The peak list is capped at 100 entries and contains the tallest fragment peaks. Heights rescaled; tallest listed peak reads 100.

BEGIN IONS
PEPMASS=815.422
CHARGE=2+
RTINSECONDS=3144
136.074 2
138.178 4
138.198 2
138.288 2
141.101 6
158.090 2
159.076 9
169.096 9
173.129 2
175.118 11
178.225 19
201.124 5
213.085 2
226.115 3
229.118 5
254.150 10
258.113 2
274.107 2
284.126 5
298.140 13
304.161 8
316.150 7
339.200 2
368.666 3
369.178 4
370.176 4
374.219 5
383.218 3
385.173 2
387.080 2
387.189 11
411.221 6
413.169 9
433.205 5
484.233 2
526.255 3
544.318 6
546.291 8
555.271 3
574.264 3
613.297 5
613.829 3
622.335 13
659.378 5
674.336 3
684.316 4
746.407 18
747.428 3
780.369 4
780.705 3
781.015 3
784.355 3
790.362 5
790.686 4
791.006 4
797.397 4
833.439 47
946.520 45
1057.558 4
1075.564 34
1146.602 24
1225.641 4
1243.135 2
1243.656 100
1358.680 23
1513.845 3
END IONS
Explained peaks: 175.12 y1 +R, 304.16 y2 +E, 433.21 y3 +E, 546.29 y4 +I, 659.38 y5 +I, 746.41 y6 +S, 833.44 y7 +S, 946.52 y8 +L, 1075.56 y9 +E, 1146.60 y10 +A, 1243.66 y11 +P, 622.34 y11 2+, 1358.68 y12 +D, 159.08 b2 +AS, 387.19 b4 +ID, 484.23 b5 +P, 555.27 b6 +A, 684.32 b7 +E, 797.40 b8 +L, 158.09 y1-NH3, 1057.56 y9-H2O, 1225.64 y11-H2O, 254.15 b3-H2O, 369.18 b4-H2O, 141.10 PA-CO internal, 169.10 PA internal, 173.13 SI-CO internal, 201.12 SI internal, 213.09 DP internal, 229.12 ID internal, 284.13 DPA internal, 298.14 PAE internal, 316.15 SID internal, 411.22 PAEL internal, 413.17 DPAE internal
Peptide call: ASIDPAELSSIIEER
Match confidence: 99%
Calculated monoisotopic mass: 1628.8257 Da
Intensity explained: 80%
Cleavages seen: 13 of 14
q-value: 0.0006
Precursor neutral mass: 1628.829 Da
Peptide ends: one end was not made by the enzyme

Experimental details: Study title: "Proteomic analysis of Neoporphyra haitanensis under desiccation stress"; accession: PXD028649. The sample was prepared from Pyropia haitanensis. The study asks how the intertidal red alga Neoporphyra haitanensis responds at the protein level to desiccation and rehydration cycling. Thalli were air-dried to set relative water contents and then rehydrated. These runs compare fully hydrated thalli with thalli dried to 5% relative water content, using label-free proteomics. Sample details: material: thalli; treatment: desiccation to 5% relative water content. Proteolysis: trypsin. Acquisition: HCD on Orbitrap Fusion Lumos.